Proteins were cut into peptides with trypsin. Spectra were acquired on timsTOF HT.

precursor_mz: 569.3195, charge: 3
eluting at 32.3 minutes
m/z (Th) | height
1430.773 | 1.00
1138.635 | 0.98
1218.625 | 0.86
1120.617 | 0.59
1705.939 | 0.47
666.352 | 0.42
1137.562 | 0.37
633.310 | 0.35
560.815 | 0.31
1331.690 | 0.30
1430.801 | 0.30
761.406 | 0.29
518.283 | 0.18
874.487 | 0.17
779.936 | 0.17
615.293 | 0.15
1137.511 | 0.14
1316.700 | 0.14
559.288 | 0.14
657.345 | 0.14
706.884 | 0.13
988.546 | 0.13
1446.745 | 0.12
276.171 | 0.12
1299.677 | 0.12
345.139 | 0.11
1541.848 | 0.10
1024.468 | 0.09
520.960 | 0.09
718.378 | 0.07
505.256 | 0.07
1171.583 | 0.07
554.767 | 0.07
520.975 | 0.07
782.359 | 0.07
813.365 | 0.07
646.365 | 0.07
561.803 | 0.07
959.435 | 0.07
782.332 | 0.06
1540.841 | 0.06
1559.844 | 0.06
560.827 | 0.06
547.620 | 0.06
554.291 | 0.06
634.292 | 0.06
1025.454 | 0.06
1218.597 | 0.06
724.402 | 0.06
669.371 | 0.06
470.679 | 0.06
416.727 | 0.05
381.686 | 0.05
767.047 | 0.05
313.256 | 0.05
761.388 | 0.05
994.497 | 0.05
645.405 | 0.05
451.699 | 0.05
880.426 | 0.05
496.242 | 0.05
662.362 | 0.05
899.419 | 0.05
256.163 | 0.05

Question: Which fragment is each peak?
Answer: 276.171 is b2+ | 345.139 is internal-TEN | 416.727 is b7++ | 518.283 is y4+ | 559.288 is y9++ | 615.293 is y5-H2O+ | 633.310 is y5+ | 657.345 is y11-H2O++ | 666.352 is y11++ | 706.884 is y12-H2O++ | 761.406 is y6+ | 779.936 is y13++ | 874.487 is y7+ | 988.546 is y8+ | 1218.625 is y10+ | 1299.677 is b11-H2O+ | 1331.690 is y11+ | 1430.773 is y12+ | 1446.745 is b12+ | 1540.841 is y13-H2O+ | 1541.848 is b13-H2O+ | 1559.844 is b13+ | 1705.939 is prec+

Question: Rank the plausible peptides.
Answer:
1) FKVLTENIKDEELK - 99%

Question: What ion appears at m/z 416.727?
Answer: The ion b7++ accounts for m/z 416.727: the first 7 residues (FKVLTEN), charge 2+.